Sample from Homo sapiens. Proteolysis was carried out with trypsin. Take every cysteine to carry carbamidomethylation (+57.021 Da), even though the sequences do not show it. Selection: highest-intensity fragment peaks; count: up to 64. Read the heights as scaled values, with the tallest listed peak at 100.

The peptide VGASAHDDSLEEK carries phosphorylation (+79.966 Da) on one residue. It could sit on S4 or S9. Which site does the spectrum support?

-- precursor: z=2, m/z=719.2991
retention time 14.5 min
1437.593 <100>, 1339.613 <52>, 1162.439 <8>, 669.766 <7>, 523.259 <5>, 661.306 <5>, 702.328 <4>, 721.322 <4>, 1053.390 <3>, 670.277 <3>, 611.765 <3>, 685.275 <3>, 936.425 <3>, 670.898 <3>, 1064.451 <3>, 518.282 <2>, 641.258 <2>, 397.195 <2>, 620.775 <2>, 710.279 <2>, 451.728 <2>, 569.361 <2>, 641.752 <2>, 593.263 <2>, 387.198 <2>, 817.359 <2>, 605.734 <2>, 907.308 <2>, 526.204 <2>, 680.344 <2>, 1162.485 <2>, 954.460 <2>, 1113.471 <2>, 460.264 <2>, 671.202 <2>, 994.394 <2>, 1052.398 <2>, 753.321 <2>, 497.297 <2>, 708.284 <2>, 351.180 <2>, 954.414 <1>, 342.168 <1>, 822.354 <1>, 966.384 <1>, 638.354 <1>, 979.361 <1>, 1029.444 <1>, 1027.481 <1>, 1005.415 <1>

The fragment evidence, b6 at 523.259, y5 at 685.275 and y8 at 1052.398, agrees with S9 but not with S4. The site turns out to be S9: VGASAHDDS[Phospho]LEEK.

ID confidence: very strong, 99%
What each peak is:
* 518.28 = y4
* 685.28 = y5
* 1052.40 = y8
* 605.73 = y10++
* 641.26 = y11++
* 669.77 = y12++
* 523.26 = b6
* 753.32 = b8
* 1162.44 = b11
* 702.33 = y6-H3PO4
* 817.36 = y7-H3PO4
* 954.41 = y8-H3PO4
* 620.78 = y12-H3PO4++
* 822.35 = b9-H3PO4
* 1064.45 = b11-H3PO4
* 710.28 = p-H2O++
* 1437.59 = p